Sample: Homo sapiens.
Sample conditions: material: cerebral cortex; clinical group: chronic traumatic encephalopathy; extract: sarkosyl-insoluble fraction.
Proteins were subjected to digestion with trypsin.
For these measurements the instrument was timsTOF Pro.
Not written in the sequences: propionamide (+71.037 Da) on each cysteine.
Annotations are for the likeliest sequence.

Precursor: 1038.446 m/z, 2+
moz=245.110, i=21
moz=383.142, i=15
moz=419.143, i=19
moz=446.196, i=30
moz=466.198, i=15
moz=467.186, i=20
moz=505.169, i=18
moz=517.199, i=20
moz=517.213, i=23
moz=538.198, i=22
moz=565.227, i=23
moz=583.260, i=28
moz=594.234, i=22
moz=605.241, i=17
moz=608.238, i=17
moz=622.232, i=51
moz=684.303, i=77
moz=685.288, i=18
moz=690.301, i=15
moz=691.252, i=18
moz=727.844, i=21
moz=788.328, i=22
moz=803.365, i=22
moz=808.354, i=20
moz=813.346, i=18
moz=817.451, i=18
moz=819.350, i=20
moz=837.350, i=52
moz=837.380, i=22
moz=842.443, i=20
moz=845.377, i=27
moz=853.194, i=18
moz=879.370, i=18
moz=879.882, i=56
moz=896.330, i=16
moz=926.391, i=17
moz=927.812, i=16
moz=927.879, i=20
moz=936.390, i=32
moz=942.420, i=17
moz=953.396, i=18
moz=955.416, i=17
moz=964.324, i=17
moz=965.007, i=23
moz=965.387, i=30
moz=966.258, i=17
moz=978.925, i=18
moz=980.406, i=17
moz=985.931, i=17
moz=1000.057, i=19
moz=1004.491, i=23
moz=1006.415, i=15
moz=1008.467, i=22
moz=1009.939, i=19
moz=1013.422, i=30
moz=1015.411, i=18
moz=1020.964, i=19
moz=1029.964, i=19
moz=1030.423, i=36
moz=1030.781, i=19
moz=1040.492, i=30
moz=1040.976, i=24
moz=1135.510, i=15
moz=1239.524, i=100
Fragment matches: y4 (583.260) | y5 +T (684.303) | y6 +E (813.346) | y8 +AE (1013.422) | y10 +PE (1239.524) | y14++ (879.370) | y15++ +N (936.390) | y16++ +F (1009.939) | b5 (622.232) | b7 +SK (837.350) | b16++ (965.387) | y2-NH3 (245.110) | y15-NH3++ (927.879) | b6-H2O (691.252) | b7-H2O (819.350) | a5 (594.234) | internal NCES (505.169) | internal TCFD (538.198)
Likeliest peptide: GFNCESKPEAEETCFDK
Certainty: 0.99
Formula: C87H130N22O33S2; Calculated monoisotopic mass: 2074.8612 Da; Intensity explained: 39%; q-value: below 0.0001; Protein: Fibronectin (FN1, P02751); Location: 84-100; Precursor neutral mass: 2074.877 Da